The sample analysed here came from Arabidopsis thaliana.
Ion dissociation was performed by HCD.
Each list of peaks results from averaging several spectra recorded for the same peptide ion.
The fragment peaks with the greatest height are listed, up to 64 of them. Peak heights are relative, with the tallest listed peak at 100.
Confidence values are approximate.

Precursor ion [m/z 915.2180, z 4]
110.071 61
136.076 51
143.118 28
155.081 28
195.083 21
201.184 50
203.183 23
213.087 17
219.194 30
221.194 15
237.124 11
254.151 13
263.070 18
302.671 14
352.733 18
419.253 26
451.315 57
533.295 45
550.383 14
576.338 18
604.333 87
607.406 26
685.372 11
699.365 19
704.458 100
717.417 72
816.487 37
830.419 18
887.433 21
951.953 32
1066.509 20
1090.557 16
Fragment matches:
- 110.071: imm H
- 136.076: imm Y
- 155.081: internal PG
- 195.083: internal GH
- 254.151: internal PGV
- 263.070: internal DM[Oxidation]
- 352.733: y4++
- 419.253: b1+
- 451.315: y1+
- 533.295: b2+
- 550.383: y2+
- 576.338: a3+
- 604.333: b3+
- 607.406: y3+
- 699.365: b10++
- 704.458: y4+
- 717.417: b4+
- 816.487: b5+
- 887.433: b13++
- 951.953: b14++
- 1090.557: b7+
Peptide candidates: {"[iTRAQ8plex]-NNAIVC[Carbamidomethyl]NIGHFDNEIDM[Oxidation]LGLETYPGVK[iTRAQ8plex]": "99%"}
Chemical formula: C146[13C]14H253N41[15N]2O50S2 | Calculated monoisotopic mass: 3656.8428 Da | Intensity explained: 77% | Order taken from the database: C6-N7, I8-H10, F11-N13, I15-Y23